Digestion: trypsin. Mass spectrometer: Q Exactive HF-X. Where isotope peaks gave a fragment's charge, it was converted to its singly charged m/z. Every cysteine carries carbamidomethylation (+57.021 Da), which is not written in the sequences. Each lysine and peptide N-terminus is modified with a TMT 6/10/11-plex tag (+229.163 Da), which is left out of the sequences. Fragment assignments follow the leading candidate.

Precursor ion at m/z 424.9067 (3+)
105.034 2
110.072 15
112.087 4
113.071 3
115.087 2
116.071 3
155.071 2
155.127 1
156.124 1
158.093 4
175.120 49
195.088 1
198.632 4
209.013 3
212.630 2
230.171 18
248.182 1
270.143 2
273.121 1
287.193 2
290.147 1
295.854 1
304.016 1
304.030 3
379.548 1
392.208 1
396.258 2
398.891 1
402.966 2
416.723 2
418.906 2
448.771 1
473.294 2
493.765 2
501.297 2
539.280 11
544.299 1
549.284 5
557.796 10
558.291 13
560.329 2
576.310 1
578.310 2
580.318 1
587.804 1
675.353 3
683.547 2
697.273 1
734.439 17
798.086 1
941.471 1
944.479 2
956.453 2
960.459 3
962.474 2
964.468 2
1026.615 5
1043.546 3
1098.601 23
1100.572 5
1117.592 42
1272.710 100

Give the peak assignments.
prec: 1272.710
y1: 175.120
b6: 1098.601
intact tag: 230.171
y4: 734.439
H immonium: 110.072
b3: 539.280
R-NH3 immonium: 112.087
y1-NH3: 158.093
int(DKSD): 675.353
prec-H2O^3+: 418.906
y6^2+: 493.765
b3^2+: 270.143
int(DKS): 560.329
y5-NH3^2+: 416.723
a2: 396.258
b2^2+: 212.630
b1: 287.193
b4^2+: 448.771
y2-NH3: 273.121
y2: 290.147

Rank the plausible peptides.
GHDKSDR
Confidence in the match: confident
Also possible: nothing close

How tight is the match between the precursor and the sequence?
m/z calculated: 424.9069. Resulting error: -0.4 ppm.